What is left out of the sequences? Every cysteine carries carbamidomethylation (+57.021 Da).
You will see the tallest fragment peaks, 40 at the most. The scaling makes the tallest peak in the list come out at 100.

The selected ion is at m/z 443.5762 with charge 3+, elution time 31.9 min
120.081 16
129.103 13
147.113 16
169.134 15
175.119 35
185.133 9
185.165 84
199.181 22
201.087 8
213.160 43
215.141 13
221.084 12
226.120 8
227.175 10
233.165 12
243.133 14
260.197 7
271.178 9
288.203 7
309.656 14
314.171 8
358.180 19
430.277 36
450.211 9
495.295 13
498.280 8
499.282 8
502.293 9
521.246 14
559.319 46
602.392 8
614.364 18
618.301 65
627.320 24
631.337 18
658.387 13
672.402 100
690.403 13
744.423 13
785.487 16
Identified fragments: 120.081 (imm. F), 175.119 (y1), 226.120 (PGA internal), 309.656 (y6++), 358.180 (y7++), 450.211 (y4), 521.246 (y5), 614.364 (b6), 618.301 (y6)
Sequence: FKIPGAPPASMGR
ID confidence: very likely, 90%
Theoretical neutral mass: 1327.7071 Da
Precursor error: -0.2 ppm
Matched intensity: 24%
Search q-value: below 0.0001
From protein: Rab GDP dissociation inhibitor beta (GDI2, P50397)
Location: 56-68
Species: Bos taurus
Precursor neutral mass: 1327.707 Da
Likely also present: VLLEAAIR, 2+, precursor 442.78. Ions: 213.160 (b2), 288.203 (y2), 430.277 (y4), 559.319 (y5), 672.402 (y6), 785.487 (y7)

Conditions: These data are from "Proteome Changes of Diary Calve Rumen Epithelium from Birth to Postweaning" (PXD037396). Sample source (organism): Bos taurus. The sample: strain: Holstein; material: rumen epithelium. Peptides were generated by digestion with trypsin. Fragmentation by HCD; spectra measured on Q Exactive HF.